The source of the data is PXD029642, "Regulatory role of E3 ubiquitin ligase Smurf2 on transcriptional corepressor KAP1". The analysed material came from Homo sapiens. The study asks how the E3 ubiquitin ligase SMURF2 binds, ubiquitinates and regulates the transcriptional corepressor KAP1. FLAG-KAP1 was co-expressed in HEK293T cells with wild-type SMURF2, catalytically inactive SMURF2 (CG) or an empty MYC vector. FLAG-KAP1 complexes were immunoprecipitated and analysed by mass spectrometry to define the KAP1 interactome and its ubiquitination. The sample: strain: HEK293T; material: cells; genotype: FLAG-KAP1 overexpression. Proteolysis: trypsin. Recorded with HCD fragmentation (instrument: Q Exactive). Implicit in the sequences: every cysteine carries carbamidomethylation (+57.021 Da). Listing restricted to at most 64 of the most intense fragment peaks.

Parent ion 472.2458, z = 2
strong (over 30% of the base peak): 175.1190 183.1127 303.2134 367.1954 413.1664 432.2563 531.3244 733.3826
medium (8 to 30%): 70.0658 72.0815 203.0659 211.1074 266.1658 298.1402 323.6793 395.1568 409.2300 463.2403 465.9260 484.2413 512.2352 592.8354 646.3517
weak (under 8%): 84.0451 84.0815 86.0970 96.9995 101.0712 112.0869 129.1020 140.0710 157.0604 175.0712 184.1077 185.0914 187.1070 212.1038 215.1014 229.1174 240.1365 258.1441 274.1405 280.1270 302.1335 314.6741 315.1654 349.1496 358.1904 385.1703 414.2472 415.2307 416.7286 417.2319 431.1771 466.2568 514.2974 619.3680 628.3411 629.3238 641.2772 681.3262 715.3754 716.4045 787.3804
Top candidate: EPADVEKR
Conf.: more likely than not
Other possibilities: none
Precursor neutral mass: 942.477 Da
Peak identities:
| m/z | ion |
|---|---|
| 175.1190 | y1 |
| 303.2134 | y2 |
| 432.2563 | y3 |
| 531.3244 | y4 |
| 266.1658 | y4^2+ |
| 646.3517 | y5 |
| 323.6793 | y5^2+ |
| 298.1402 | b3 |
| 413.1664 | b4 |
| 512.2352 | b5 |
| 641.2772 | b6 |
| 414.2472 | y3-H2O |
| 415.2307 | y3-NH3 |
| 514.2974 | y4-NH3 |
| 628.3411 | y5-H2O |
| 629.3238 | y5-NH3 |
| 314.6741 | y5-H2O^2+ |
| 315.1654 | y5-NH3^2+ |
| 280.1270 | b3-H2O |
| 395.1568 | b4-H2O |
| 385.1703 | a4 |
| 484.2413 | a5 |
| 463.2403 | precursor-H2O^2+ |
| 187.1070 | internal DV-CO |
| 211.1074 | internal VE-H2O |
| 215.1014 | internal DV |
| 229.1174 | internal VE |
| 240.1365 | internal EK-H2O |
| 258.1441 | internal EK |
| 70.0658 | imm P |
| 72.0815 | imm V |
| 84.0451 | imm E-H2O |
| 84.0815 | imm K-NH3 |
| 112.0869 | imm R-NH3 |